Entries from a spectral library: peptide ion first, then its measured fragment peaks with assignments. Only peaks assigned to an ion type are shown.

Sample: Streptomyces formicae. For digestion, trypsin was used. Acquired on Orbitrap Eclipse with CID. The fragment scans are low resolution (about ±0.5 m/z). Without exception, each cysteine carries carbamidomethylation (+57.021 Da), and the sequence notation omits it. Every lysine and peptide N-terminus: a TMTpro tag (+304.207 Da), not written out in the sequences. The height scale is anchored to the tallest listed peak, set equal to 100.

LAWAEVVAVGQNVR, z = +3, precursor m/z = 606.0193
388.21 (9%) [y3]
421.66 (5%) [y8^2]
438.28 (11%) [b5^2]
487.75 (41%) [b6^2]
516.32 (20%) [y4]
537.27 (79%) [b7^2]
556.31 (5%) [y5-NH3]
572.76 (95%) [b8^2]
573.29 (100%) [y5]
574.27 (13%) [y5+i]
622.34 (25%) [b9^2]
650.90 (20%) [b10^2]
672.38 (26%) [y6]
673.36 (6%) [y6+i]
743.43 (33%) [y7]
744.39 (8%) [y7+i]
772.09 (8%) [b12^2]
821.43 (14%) [b13^2]
842.45 (11%) [y8]
875.42 (9%) [b5]
974.54 (6%) [b6]
Confidence in the match: firm, 99%

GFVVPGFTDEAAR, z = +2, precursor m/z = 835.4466
362.16 (9%) [b1]
446.21 (26%) [y4]
509.28 (16%) [b2]
608.41 (42%) [b3]
707.45 (91%) [b4]
804.34 (10%) [b5]
809.47 (64%) [y7]
826.42 (15%) [prec-H2O^2]
946.43 (10%) [y9-NH3]
963.48 (100%) [y9]
964.40 (16%) [y9+i]
1062.47 (32%) [y10]
1161.59 (21%) [y11]
1224.62 (29%) [b9]
1308.54 (8%) [y12]
Confidence in the match: firm, 99%

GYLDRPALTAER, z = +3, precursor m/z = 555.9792
175.11 (9%) [y1]
455.16 (45%) [b5^2]
457.21 (64%) [y8^2]
525.28 (12%) [b2]
550.15 (28%) [prec-H2O^3]
638.31 (8%) [b3]
681.98 (23%) [b10^2]
746.39 (76%) [b11^2]
753.36 (100%) [b4]
757.41 (45%) [y7]
758.42 (12%) [y7+i]
Confidence in the match: firm, 99%

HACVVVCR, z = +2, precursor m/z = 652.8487
318.18 (20%) [y2-NH3]
436.22 (24%) [b5^2]
442.20 (51%) [b1]
632.37 (21%) [y5]
643.75 (100%) [prec-H2O^2]
792.29 (22%) [y6]
863.41 (83%) [y7]
871.58 (31%) [b5]
970.58 (42%) [b6]
Confidence in the match: firm, 99%

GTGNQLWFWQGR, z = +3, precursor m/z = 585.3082
232.12 (18%) [y2]
360.12 (17%) [y3]
381.75 (53%) [b5^2]
438.19 (78%) [b6^2]
440.70 (30%) [y6^2]
531.20 (100%) [b7^2]
546.29 (56%) [y4]
547.28 (23%) [y4+i]
604.81 (27%) [b8^2]
693.34 (82%) [y5]
694.33 (45%) [y5+i]
697.86 (16%) [b9^2]
762.42 (59%) [b5]
763.27 (19%) [b5+i]
875.54 (55%) [b6]
876.47 (32%) [b6+i]
879.46 (67%) [y6]
Confidence in the match: firm, 99%